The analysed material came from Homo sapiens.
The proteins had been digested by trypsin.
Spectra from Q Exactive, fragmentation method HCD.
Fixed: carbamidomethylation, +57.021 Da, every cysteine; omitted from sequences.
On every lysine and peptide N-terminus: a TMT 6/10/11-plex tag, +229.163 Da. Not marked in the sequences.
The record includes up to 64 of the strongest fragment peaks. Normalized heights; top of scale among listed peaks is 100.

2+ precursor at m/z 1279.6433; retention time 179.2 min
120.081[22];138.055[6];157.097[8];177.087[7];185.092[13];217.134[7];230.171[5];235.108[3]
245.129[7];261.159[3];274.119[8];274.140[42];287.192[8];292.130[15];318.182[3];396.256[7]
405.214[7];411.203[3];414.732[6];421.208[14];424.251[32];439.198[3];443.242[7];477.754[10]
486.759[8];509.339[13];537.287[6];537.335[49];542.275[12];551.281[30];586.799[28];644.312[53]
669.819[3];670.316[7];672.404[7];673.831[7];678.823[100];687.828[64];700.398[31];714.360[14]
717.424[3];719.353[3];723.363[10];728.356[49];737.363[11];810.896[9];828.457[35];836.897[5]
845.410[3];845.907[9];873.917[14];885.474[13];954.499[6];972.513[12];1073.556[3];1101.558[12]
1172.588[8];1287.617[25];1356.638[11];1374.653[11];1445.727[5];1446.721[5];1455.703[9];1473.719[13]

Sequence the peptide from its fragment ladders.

Neutral precursor mass: 2557.272 Da, from m/z 1279.6433 at charge 2+.

We read the y series from the C-terminus, starting from water plus a proton (19.018):
y2 177.087: +158.069 = a gap, perhaps A + S, or G + T
y3 274.140: +97.053 = P
y4 421.208: +147.068 = F
Gap from the last y ion to MH+: 2137.07 = a gap, not read here

The b series goes from the N-terminus, and its starting value is a proton (1.007):
b1 287.192: +286.185 = G with the terminal +229.16
b2 424.251: +137.059 = H
b3 537.335: +113.084 = L/I
b4 700.398: +163.063 = Y
b5 828.457: +128.059 = Q
b6 885.474: +57.017 = G
b7 972.513: +87.039 = S
b8 1101.558: +129.045 = E
b9 1172.588: +71.030 = A
b10 1287.617: +115.029 = D
b11 1374.653: +87.036 = S
b12 1473.719: +99.066 = V

Joining the ladders at b 1473.719 and y 421.208: 664.36 = a gap, not read here

Result: GHLYQGSEADSV(664.36 Da)FP(158.069 Da), incomplete where a mass is shown. Each L may be isoleucine.

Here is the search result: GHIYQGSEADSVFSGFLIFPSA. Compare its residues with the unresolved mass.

664.36 = FSGFLI (calculated 664.358)
158.069 = SA (calculated 158.069)
The whole peptide comes to 2557.269 Da, against 2557.272 measured.

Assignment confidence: 99%
Ion assignments: 120.081 (Imm-F); 157.097 (internal PS-28); 177.087 (y(2)); 185.092 (internal PS); 217.134 (internal FP-28); 230.171 (tag ion); 235.108 (internal FS); 245.129 (internal FP); 261.159 (internal FL); 274.140 (y(3)); 287.192 (b(1)); 292.130 (internal YQ); 318.182 (internal GFL); 396.256 (a(2)); 405.214 (internal IYQ); 421.208 (y(4)); 424.251 (b(2)); 439.198 (internal FSGF); 509.339 (a(3)); 537.335 (b(3)); 542.275 (internal HIYQ); 672.404 (a(4)); 678.823 (b(11)-18(2+)); 687.828 (b(11)(2+)); 700.398 (b(4)); 728.356 (b(12)-18(2+)); 737.363 (b(12)(2+)); 810.896 (b(13)(2+)); 828.457 (b(5)); 845.410 (b(14)-18(2+)); 845.907 (b(14)-17(2+)); 873.917 (b(15)-18(2+)); 885.474 (b(6)); 954.499 (b(7)-18); 972.513 (b(7)); 1073.556 (a(8)); 1101.558 (b(8)); 1172.588 (b(9)); 1287.617 (b(10)); 1356.638 (b(11)-18); 1374.653 (b(11)); 1445.727 (a(12)); 1446.721 (a(12) isotope); 1455.703 (b(12)-18); 1473.719 (b(12))